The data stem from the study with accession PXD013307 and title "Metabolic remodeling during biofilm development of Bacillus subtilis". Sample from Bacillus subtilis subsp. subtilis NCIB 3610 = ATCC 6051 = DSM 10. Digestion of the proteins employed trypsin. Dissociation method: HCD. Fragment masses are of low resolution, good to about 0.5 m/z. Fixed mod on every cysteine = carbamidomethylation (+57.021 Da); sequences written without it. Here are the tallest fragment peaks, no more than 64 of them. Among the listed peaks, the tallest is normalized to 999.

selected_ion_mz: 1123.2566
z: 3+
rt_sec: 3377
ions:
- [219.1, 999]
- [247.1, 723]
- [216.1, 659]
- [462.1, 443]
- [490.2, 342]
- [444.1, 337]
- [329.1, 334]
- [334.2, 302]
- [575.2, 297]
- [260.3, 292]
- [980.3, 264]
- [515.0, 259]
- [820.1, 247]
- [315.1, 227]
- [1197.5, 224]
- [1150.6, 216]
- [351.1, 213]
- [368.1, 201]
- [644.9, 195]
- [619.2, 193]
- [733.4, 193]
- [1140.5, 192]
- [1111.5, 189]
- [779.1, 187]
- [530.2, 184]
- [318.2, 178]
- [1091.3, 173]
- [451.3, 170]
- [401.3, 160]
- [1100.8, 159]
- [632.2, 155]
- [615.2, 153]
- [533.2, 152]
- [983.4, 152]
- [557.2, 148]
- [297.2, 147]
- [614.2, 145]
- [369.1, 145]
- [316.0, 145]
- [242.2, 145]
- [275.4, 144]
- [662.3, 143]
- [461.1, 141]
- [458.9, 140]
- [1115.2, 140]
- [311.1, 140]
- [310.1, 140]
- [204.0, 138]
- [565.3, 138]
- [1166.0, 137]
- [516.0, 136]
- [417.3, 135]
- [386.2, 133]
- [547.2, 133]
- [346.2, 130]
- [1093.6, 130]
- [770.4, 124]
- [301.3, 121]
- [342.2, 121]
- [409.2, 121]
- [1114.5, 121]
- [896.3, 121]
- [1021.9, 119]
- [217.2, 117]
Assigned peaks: 219.1 (a2+), 247.1 (b2+), 310.1 (y5++), 334.2 (b3+), 444.1 (b4-H2O+), 462.1 (b4+), 490.2 (y4+), 547.2 (y9++ or a5+), 557.2 (b5-H2O+), 575.2 (b5+), 614.2 (b6-H2O+), 615.2 (b6-NH3+), 619.2 (y5+), 632.2 (b6+), 733.4 (y6+), 779.1 (b7+), 980.3 (y8+), 1091.3 (y21++), 1093.6 (y9+), 1100.8 (b22-H2O++), 1140.5 (y22++), 1150.6 (y10+), 1197.5 (y23++)
Candidate: FVSQIGFPVIVRPAYTLGGTGGGICSNETELK
Match confidence: 0.99
Other contenders: -
Theoretical neutral mass: 3366.7282 Da | Precursor error: +5.9 ppm | Matched intensity: 47% | Bond coverage: 15 of 31 | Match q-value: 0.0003 | Protein match: Carbamoyl phosphate synthase pyrimidine-specific large chain (pyrAB, P25994) | Protein's organism: Bacillus subtilis | Measured neutral mass: 3366.748 Da